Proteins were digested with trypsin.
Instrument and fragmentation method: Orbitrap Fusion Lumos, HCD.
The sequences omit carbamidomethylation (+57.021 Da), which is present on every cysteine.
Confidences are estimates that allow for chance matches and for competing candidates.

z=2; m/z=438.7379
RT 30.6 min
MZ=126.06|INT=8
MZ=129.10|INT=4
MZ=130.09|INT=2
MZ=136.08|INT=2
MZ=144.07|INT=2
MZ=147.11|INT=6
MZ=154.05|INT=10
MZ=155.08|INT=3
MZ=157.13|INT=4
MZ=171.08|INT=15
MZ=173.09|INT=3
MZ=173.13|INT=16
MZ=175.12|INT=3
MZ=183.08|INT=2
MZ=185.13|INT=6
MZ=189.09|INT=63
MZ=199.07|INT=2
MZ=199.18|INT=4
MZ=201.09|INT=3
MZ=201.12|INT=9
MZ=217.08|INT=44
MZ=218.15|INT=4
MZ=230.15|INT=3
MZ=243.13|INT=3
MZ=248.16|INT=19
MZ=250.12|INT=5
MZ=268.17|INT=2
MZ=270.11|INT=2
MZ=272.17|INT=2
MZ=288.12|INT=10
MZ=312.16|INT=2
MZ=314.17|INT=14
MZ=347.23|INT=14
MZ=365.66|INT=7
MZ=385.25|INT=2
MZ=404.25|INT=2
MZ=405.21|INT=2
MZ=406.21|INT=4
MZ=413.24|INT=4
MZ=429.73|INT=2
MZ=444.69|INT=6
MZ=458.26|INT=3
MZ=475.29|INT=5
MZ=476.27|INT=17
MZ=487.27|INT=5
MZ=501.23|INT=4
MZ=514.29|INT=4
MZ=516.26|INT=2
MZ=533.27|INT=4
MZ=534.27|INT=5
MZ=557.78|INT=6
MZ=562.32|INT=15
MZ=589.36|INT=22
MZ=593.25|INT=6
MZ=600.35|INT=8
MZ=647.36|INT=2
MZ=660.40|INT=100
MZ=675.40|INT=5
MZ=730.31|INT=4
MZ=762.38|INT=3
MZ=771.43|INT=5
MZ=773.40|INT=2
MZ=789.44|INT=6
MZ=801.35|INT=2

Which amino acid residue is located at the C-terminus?
K, that is, lysine.

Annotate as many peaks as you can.
147.11 y1 +K | 248.16 y2 +T | 347.23 y3 +V | 476.27 y4 +E | 589.36 y5 +L | 660.40 y6 +A | 789.44 y7 +E | 217.08 b2 +SE | 288.12 b3 +A | 129.10 y1-H2O | 130.09 y1-NH3 | 230.15 y2-H2O | 458.26 y4-H2O | 771.43 y7-H2O | 199.07 b2-H2O | 270.11 b3-H2O | 189.09 a2 | 429.73 parent-H2O++ | 157.13 internal AL-CO | 173.13 internal VT-CO | 185.13 internal AL | 201.12 internal VT | 243.13 internal LE | 413.24 internal ALEV

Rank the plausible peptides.
SEALEVTK
Posterior probability: 0.99
Probably co-isolated: EALSASVAK, 2+, precursor 438.25. Ions: 201.09 b2 | 218.15 y2 | 314.17 b3 | 404.25 y4 | 475.29 y5 | 562.32 y6 | 675.40 y7